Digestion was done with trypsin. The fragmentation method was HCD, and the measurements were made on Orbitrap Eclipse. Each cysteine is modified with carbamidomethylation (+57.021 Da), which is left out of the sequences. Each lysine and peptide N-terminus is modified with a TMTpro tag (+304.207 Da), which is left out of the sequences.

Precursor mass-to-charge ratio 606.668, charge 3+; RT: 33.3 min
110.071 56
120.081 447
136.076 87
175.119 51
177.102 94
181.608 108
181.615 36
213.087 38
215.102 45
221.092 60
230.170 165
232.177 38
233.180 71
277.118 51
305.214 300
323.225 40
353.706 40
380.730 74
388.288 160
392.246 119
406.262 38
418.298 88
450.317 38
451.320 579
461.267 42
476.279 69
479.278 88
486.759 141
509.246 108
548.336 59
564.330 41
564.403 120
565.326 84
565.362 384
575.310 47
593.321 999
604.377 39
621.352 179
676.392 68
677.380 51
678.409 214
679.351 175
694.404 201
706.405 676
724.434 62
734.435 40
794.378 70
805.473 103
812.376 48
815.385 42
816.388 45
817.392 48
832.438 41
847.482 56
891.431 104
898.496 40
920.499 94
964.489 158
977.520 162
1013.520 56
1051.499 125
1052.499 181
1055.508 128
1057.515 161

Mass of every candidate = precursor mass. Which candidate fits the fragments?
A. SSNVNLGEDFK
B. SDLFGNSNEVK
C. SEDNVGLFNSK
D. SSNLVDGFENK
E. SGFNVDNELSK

(D)
For the b and y ions, the match counts are 4 for A, 2 for B, 2 for C, 12 for D and 2 for E.

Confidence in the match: firm, 99%
Fragment assignments: 451.320 y1+ | 565.362 y2+ | 694.404 y3+ | 898.496 y5+ | 1013.520 y6+ | 392.246 b1+ | 479.278 b2+ | 593.321 b3+ | 706.405 b4+ | 805.473 b5+ | 920.499 b6+ | 977.520 b7+ | 548.336 y2-NH3+ | 676.392 y3-H2O+ | 677.380 y3-NH3+ | 461.267 b2-H2O+ | 575.310 b3-H2O+ | 565.326 a3+ | 678.409 a4+ | 215.102 internal-VD | 277.118 internal-FE | 120.081 immonium F | 305.214 tag ion